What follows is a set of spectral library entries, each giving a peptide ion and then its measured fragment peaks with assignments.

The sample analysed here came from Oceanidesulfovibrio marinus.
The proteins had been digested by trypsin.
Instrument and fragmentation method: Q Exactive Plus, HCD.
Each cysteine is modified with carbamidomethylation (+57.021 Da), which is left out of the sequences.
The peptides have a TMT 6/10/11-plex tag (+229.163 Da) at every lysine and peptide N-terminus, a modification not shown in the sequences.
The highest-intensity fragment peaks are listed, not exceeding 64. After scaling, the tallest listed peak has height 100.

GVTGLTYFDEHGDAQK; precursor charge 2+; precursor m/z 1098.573
122.060=15%
122.066=10%
122.116=18%
122.121=11%
122.171=9%
122.177=6%
158.130=4%
173.149=4%
175.156=4%
230.170=50% [intact tag]
274.633=4%
274.652=3%
274.758=5%
274.777=4%
287.191=12% [b1]
301.664=3%
358.265=18% [a2]
376.275=40% [y1]
386.259=32% [b2]
443.280=3%
487.307=25% [b3]
504.333=17% [y2]
544.329=20% [b4]
575.371=100% [y3]
629.418=11% [a5]
657.412=30% [b5]
690.398=8% [y4]
747.419=32% [y5]
758.461=21% [b6]
846.908=3% [b14++]
855.420=5% [y13++]
884.479=28% [y6]
903.511=5% [b7-H2O]
905.945=4% [y14++]
910.936=5% [b15++]
921.524=15% [b7]
995.510=11% [y7-H2O]
1013.521=40% [y7]
1019.508=4%
1020.009=10%
1034.687=8%
1035.693=37%
1067.069=4%
1068.592=12% [b8]
1076.065=4%
1076.560=10%
1089.565=28% [prec-H2O++]
1090.067=40% [prec-H2O++ isotope]
1128.547=14% [y8]
1183.618=45% [b9]
1275.616=14% [y9]
1312.660=15% [b10]
1438.681=11% [y10]
1449.719=9% [b11]
1506.741=3% [b12]
1539.727=14% [y11]
1621.767=27% [b13]
1692.800=3% [b14]
1709.835=8% [y13]
1810.866=6% [y14]
1820.873=5% [b15]
1966.969=3%
2037.997=6%
2039.012=16%
Assignment confidence: very strong

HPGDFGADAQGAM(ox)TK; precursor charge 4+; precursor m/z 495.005
101.071=22% [imm. Q]
110.071=8% [imm. H]
120.081=11% [imm. F]
138.055=5%
156.076=7%
157.133=5%
175.119=8%
185.128=6%
186.087=5% [internal-QG]
187.071=6% [internal-AD]
200.103=7% [internal-AQ]
230.159=10% [y2-H2O++]
230.170=22% [intact tag]
245.181=16%
248.180=5%
257.124=4% [internal-AQG]
257.663=6%
270.108=7% [internal-PGD]
271.678=6%
280.684=4% [y3-CH4SO++]
288.202=12%
303.677=15% [y3-H2O++]
312.682=8% [y3++]
318.668=17% [b4++]
339.196=5% [y4-H2O++]
339.233=5% [a1]
367.228=56% [b1]
367.707=4% [y5-H2O++]
376.275=39% [y1]
378.205=8%
388.670=5%
392.202=9% [b5++]
393.700=5%
420.713=30% [b6++]
428.205=5%
456.232=20% [b7++]
459.312=8% [y2-H2O]
462.252=35%
462.753=47%
473.328=12%
474.270=6%
474.607=13%
477.323=55% [y2]
480.312=9%
487.308=7%
513.745=100% [b8++]
529.317=6%
542.350=5%
545.304=6%
548.772=7%
549.264=29% [b9++]
557.777=12%
560.360=24% [y3-CH4SO]
606.347=6% [y3-H2O]
613.293=9% [b10++]
624.358=18% [y3]
631.398=5% [y4-CH4SO]
633.290=6% [b11-NH3++]
636.330=11% [b4]
641.804=19% [b11++]
660.262=6%
676.344=8%
688.418=8% [y5-CH4SO]
752.419=5% [y5]
Assignment confidence: very strong

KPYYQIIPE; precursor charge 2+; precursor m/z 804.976
110.071=2%
136.075=3% [imm. Y]
148.060=1% [y1]
175.119=3%
176.159=1%
182.081=1%
211.144=1% [internal-IP]
230.170=11% [intact tag]
242.150=1% [internal-QI]
245.113=76% [y2]
245.125=1%
248.180=2%
269.112=2%
299.100=2%
301.207=2%
301.668=2%
334.160=1%
358.196=5% [y3]
376.275=4%
377.236=1%
424.275=2%
505.806=7% [b4++]
514.321=1%
552.245=2% [internal-PYYQ]
555.840=11%
559.434=1% [a1]
569.336=3%
569.836=95% [b5++]
569.877=1%
569.890=1%
587.428=16% [b1]
604.381=1%
612.381=16%
622.316=1%
625.884=2%
626.379=100% [b6++]
626.441=2%
638.886=3%
660.925=2%
665.329=1% [internal-PYYQI]
668.922=7%
682.408=1%
682.852=1%
682.920=41% [b7++]
734.428=2%
741.421=16%
755.453=3%
755.957=3%
772.927=1%
778.413=1% [internal-PYYQII]
784.442=10%
789.331=2%
796.941=2%
797.432=5%
811.349=1%
847.544=1% [b3]
909.494=2%
1010.606=2% [b4]
1138.667=8% [b5]
1197.558=1%
1223.751=2% [a6]
1251.749=10% [b6]
1364.835=6% [b7]
1453.754=2%
Assignment confidence: very strong

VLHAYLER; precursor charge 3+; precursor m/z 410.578
110.068=1%
110.071=100% [imm. H]
112.087=2% [imm. R-NH3]
116.071=2%
136.076=9% [imm. Y]
158.092=3% [y1-NH3]
175.119=24% [y1]
207.112=5% [internal-AY-CO]
209.103=1% [internal-HA]
221.576=3%
230.170=4% [intact tag]
235.107=4% [internal-AY]
243.134=2% [internal-LE]
249.160=2% [internal-YL-CO]
251.150=1% [internal-LH]
268.199=3%
269.124=4%
276.196=17%
277.154=2% [internal-YL]
287.134=5% [y2-NH3]
289.694=1%
290.194=42% [b3++]
301.243=4% [a1]
304.161=5% [y2]
311.715=1%
325.712=9% [b4++]
328.234=1%
328.254=2%
329.238=26% [b1]
382.208=1%
393.247=2%
394.706=3% [y6++]
400.218=2% [y3-NH3]
407.245=3% [b5++]
414.327=4% [a2]
417.245=15% [y3]
441.319=3%
442.322=69% [b2]
551.384=2% [a3]
563.280=2% [y4-NH3]
579.380=6% [b3]
580.308=29% [y4]
650.416=2% [b4]
651.345=33% [y5]
788.403=2% [y6]
Assignment confidence: very strong